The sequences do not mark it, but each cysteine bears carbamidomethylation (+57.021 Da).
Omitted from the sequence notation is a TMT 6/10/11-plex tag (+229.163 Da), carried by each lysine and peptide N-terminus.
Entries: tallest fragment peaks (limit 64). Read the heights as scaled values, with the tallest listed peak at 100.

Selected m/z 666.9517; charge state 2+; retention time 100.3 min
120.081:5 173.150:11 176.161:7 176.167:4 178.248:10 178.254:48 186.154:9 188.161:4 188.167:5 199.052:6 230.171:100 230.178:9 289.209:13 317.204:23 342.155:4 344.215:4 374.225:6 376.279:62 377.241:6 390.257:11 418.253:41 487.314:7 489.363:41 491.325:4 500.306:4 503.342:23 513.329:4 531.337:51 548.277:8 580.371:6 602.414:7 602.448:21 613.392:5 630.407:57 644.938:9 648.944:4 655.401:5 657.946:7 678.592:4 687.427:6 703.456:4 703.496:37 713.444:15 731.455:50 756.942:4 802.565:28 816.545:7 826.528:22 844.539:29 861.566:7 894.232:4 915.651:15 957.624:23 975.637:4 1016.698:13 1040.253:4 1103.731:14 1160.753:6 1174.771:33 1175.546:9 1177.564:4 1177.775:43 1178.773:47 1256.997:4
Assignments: {"376.279": "y_1", "489.363": "y_2", "602.448": "y_3", "703.496": "y_4", "802.565": "y_5", "915.651": "y_6", "1016.698": "y_7", "317.204": "b_1", "418.253": "b_2", "531.337": "b_3", "630.407": "b_4", "731.455": "b_5", "844.539": "b_6", "957.624": "b_7", "513.329": "b_3-H2O", "713.444": "b_5-H2O", "826.528": "b_6-H2O", "289.209": "a_1", "390.257": "a_2", "503.342": "a_3", "602.414": "a_4", "703.456": "a_5", "816.545": "a_6", "657.946": "precursor-H2O++", "230.171": "whole tag"}
Peptide call: STIVTLLK, probability 0.99
Modifications: only the fixed ones
Molecular formula: C56[13C]8H115N11[15N]2O16
Mass error: +7.1 ppm
Intensity explained: 65%
Bond coverage: 7 of 7
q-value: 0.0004
Protein match: Putative serine protein kinase, PrkA (Dhaf_3006, B8FYV6)
Protein's organism: Desulfitobacterium hafniense

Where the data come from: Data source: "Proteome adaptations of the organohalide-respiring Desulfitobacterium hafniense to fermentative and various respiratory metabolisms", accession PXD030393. The material is from Desulfitobacterium hafniense DCB-2. Experimental condition: strain: DCB-2; material: cells; extract: OFF-Gel peptide fraction; fraction: 12. Digestion protease: trypsin. Mass spectrometer: Orbitrap Fusion Lumos. Fragmentation method: HCD.